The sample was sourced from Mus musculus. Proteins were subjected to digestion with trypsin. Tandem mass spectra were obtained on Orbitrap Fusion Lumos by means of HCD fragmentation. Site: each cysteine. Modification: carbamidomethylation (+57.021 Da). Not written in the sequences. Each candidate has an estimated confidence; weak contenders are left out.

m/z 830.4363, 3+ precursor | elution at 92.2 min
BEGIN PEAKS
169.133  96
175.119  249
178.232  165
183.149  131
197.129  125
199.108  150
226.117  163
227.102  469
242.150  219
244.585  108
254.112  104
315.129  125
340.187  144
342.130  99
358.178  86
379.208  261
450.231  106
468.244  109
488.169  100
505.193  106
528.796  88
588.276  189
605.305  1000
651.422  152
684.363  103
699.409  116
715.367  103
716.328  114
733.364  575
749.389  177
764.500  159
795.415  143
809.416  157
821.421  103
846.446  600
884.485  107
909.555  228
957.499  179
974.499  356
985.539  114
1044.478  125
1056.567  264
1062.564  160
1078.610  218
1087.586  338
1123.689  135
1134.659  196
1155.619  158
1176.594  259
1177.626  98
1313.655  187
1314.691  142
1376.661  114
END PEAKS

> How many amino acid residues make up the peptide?
21 residues long.

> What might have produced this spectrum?
  KVS[+79.9663]LLQIAENPELQLQPEGFR | 99%

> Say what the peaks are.
y1 175.119; int PE-CO 199.108; int QP 226.117; int PE 227.102; int LQ 242.150; int AEN 315.129; int PEL 340.187; y6-H2O++ 358.178; y3 379.208; int PELQ 468.244; y5-NH3 588.276; y5 605.305; b6-H3PO4 651.422; y6-NH3 716.328; y6 733.364; b6 749.389; b7-H3PO4 764.500; y7 846.446; y8 974.499; b9 1062.564; b10-H3PO4 1078.610; y9 1087.586; b10 1176.594

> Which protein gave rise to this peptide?
Kelch domain-containing protein 7A (Klhdc7a, A2APT9), residues 359 to 379.

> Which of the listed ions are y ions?
y1, y3, y5, y6, y7, y8 and y9.

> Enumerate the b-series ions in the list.
b6, b9 and b10.